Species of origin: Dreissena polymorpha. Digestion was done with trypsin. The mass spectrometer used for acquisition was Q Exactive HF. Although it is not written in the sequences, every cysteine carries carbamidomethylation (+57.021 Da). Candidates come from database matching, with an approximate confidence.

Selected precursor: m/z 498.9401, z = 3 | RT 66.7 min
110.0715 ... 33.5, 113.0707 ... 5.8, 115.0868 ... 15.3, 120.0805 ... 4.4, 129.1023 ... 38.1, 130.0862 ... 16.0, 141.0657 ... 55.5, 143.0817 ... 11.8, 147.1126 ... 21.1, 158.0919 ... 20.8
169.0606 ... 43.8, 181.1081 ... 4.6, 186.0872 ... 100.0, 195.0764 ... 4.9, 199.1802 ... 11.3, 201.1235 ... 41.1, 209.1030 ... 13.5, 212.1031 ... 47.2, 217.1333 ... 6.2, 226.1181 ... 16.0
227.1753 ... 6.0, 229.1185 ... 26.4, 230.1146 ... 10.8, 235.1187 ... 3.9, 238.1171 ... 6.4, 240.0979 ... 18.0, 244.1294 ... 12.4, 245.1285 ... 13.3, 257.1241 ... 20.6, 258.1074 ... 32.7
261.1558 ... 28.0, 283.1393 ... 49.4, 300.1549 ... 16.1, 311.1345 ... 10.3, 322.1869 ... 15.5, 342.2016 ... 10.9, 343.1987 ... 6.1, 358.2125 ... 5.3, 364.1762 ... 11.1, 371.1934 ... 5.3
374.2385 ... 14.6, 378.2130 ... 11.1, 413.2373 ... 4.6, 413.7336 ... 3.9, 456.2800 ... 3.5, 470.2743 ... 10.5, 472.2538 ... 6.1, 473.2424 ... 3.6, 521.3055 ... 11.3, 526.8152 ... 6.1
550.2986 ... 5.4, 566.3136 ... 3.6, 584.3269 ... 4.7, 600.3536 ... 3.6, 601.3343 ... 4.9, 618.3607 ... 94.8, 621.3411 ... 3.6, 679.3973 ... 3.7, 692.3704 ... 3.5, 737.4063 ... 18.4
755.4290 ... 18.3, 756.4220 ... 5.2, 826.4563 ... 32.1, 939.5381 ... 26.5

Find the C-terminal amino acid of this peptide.
Lysine, written K.

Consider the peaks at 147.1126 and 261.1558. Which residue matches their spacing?
Peak-to-peak difference 114.0432; matches asparagine (N), residue mass 114.0429.

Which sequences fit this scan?
* ANAADLLAHPFLNK: near certain, 99%

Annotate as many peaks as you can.
- 110.07: immonium H
- 115.09: int AA-CO
- 120.08: immonium F
- 129.10: y1-H2O
- 130.09: y1-NH3
- 143.08: int AA
- 147.11: y1
- 158.09: a2
- 169.06: b2-NH3
- 181.11: int AH-CO
- 186.09: b2
- 199.18: int LL-CO
- 201.12: int DL-CO
- 209.10: int AH
- 217.13: int PF-CO
- 227.18: int LL
- 229.12: int DL
- 235.12: int HP
- 240.10: b3-NH3
- 244.13: y2-NH3
- 245.13: int PF
- 257.12: b3
- 258.11: int AAD
- 261.16: y2
- 300.15: int ADL
- 311.13: b4-NH3
- 322.19: int LAH
- 342.20: int DLL
- 358.21: int PFL
- 371.19: int AADL
- 374.24: y3
- 378.21: y6^2
- 413.24: int ADLL
- 413.73: y7^2
- 470.27: y8^2
- 472.25: int PFLN
- 521.31: y4
- 526.82: y9^2
- 584.33: y10^2
- 601.33: y5-NH3
- 618.36: y5
- 826.46: y7
- 939.54: y8

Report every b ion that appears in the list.
b2 and b3.